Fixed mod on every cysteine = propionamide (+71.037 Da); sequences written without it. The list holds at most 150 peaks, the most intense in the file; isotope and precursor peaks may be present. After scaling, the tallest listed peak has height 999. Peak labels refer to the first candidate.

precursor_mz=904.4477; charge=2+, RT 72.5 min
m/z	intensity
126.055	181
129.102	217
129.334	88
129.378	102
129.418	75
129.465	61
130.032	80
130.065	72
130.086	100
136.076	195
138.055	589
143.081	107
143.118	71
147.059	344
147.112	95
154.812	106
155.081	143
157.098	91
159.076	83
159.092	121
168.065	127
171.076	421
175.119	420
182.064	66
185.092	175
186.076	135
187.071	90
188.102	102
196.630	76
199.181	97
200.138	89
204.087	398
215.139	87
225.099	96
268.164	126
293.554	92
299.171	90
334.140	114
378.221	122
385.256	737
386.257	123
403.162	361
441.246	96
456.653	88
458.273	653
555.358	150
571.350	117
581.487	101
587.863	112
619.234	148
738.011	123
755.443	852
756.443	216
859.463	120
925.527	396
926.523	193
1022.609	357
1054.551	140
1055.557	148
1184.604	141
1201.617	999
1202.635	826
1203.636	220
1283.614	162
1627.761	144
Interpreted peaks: 175.119 = y1 +R; 385.256 = y3 +PL; 555.358 = y5 +GL; 925.527 = y8 +QNQ; 1054.551 = y9 +E; 1201.617 = y10 +F; 187.071 = b2 +DA; 334.140 = b3 +F; 1184.604 = y10-NH3; 159.076 = a2; 268.164 = GLP internal; 299.171 = QGL internal; 386.257 = y3 isotope; 926.523 = y8 isotope; 1055.557 = y9 isotope
Assignment: DAFCVFEQNQGLPLR
Chance of being right: 99%
Lower-ranked matches: none found
Modifications: only the fixed ones | Chemical formula: C80H122N22O24S | Calculated monoisotopic mass: 1806.8723 Da | Protein match: Amine oxidase [copper-containing] 3 (AOC3, Q16853) | Position in protein: 427-441 | Taxon: Homo sapiens

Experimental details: Source species: Homo sapiens. Recorded for this sample: material: brain tissue, Brodmann area 39; extract: sarkosyl-insoluble fraction; clinical group: progressive supranuclear palsy. The proteins underwent trypsin digestion. Instrument = Q Exactive HF; fragmentation = HCD.